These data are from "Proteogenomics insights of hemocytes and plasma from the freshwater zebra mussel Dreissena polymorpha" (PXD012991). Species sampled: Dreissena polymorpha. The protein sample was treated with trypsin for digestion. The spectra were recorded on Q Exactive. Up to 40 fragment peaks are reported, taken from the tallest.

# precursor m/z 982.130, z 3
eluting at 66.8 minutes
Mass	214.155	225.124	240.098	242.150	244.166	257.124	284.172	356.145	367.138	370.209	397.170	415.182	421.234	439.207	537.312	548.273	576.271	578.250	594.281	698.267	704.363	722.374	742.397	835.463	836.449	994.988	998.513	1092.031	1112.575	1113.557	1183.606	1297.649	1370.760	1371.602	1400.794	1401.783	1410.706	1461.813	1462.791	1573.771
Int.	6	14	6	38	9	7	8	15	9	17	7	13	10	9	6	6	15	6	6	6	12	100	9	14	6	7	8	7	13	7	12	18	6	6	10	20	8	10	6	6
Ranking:
1) IQQLDDEDPTTDYINANYIPGFHHK	50%
2) LQQLDDEDPTTDYINANYIPGFHHK	50%
Observed mass: 2943.368 Da
Fragment annotation, assuming the first:
mz,ion
722.374,y6
242.150,b2
1297.649,y11
370.209,b3
576.271,PGFHH internal
835.463,y7
225.124,b2-NH3
1112.575,y9
415.182,DPTT internal
1183.606,y10
421.234,y3
439.207,PGFH internal
1410.706,y12
998.513,y8
284.172,y2
257.124,QQ internal
214.155,a2
548.273,y9-NH3(2+)
1371.602,b12
578.250,PTTDY internal
1573.771,y13